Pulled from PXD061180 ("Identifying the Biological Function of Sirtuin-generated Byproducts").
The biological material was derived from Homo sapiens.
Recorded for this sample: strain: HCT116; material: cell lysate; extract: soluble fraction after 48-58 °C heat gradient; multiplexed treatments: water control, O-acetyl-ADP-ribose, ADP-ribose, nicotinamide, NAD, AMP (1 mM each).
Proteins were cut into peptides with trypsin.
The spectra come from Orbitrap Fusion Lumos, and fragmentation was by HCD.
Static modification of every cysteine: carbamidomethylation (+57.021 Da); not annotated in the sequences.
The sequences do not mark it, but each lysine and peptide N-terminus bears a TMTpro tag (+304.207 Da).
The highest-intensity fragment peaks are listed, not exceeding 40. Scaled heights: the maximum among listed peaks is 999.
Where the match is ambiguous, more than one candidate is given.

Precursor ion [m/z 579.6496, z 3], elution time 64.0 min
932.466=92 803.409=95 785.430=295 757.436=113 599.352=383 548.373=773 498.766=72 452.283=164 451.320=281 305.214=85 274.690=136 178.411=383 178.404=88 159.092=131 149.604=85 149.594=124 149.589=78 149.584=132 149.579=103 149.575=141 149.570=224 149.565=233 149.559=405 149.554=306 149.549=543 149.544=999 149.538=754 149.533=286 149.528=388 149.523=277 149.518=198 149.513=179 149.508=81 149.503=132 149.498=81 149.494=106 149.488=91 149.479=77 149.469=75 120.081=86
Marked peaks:
imm(F): 120.08
imm(W): 159.09
y(2)^2: 274.69
whole tag: 305.21
y(1): 451.32
b(1): 452.28
y(2): 548.37
b(2): 599.35
a(3): 757.44
b(3): 785.43
b(4): 932.47
Proposed sequence: FFWM(+15.99)QEPK
Certainty: 0.99
PTMs: oxidation on M4 | Molecular formula: C71[13C]14H123N13[15N]4O19S | Theoretical neutral mass: 1735.9253 Da | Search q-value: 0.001 | Protein's organism: Homo sapiens | Precursor neutral mass: 1735.927 Da | Order not fixed by the main ion series: Q5-E6